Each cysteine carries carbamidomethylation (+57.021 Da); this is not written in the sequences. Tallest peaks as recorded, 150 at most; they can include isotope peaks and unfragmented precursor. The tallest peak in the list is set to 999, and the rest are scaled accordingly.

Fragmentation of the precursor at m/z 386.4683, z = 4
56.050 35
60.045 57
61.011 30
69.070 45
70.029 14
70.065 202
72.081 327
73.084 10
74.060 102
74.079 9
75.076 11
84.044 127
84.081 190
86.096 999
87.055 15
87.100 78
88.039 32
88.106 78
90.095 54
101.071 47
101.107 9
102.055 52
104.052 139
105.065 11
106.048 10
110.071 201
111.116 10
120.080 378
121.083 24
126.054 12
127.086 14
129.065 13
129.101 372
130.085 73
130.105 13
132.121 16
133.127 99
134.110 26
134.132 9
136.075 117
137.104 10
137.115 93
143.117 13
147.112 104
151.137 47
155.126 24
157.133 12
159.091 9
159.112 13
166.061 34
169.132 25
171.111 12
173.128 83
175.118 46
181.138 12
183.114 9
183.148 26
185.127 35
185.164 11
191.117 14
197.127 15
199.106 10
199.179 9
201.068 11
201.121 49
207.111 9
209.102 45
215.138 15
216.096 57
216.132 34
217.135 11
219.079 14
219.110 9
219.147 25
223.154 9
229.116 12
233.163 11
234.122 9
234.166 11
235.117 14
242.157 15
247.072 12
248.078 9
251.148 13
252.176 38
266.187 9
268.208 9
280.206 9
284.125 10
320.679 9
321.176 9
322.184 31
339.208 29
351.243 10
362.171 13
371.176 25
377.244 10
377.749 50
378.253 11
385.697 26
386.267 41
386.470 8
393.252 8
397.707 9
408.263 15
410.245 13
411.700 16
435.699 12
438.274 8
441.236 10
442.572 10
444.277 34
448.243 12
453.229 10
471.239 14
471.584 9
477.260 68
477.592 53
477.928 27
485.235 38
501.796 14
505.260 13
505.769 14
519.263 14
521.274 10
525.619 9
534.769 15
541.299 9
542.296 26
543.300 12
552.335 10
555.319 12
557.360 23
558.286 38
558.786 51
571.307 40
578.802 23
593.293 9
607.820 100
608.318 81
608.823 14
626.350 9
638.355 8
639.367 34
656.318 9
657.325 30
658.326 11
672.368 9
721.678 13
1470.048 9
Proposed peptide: LSKVWRDQHFVK, very likely
Mods: none | Share of listed intensity explained: 59% | From protein: Transferrin receptor protein 1 (TFRC, P02786) | Observed mass: 1541.844 Da
Assignments: y1 (147.112); y1²⁺ (74.060); y3 (393.252); y3²⁺ (197.127); y8²⁺ (558.286); y9²⁺ (607.820); y10³⁺ (448.243); y11³⁺ (477.260); b2 (201.121); y1-H2O (129.101); y1-NH3 (130.085); y5-NH3²⁺ (321.176); b2-H2O (183.114); a2 (173.128); internal SK (216.132); imm. S (60.045); imm. V (72.081); imm. Q-NH3 (84.044); imm. K-NH3 (84.081); imm. L/I (86.096); imm. D (88.039); imm. Q (101.071); imm. K (101.107); imm. H (110.071); imm. F (120.080); imm. W (159.091); imm. V iso1 (73.084); imm. L/I iso1 (87.100); imm. F iso1 (121.083); y1-H2O iso1 (130.105); internal SK iso1 (217.135); y11³⁺ iso1 (477.592); y11³⁺ iso2 (477.928); y8²⁺ iso1 (558.786); y9²⁺ iso1 (608.318); y9²⁺ iso2 (608.823)

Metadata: The sample was prepared from Homo sapiens. Recorded for this sample: strain: U2OS; material: cells; method: SILAC labelling, Q Exactive. The peptides come from proteins digested with trypsin. Method used for fragmentation: HCD.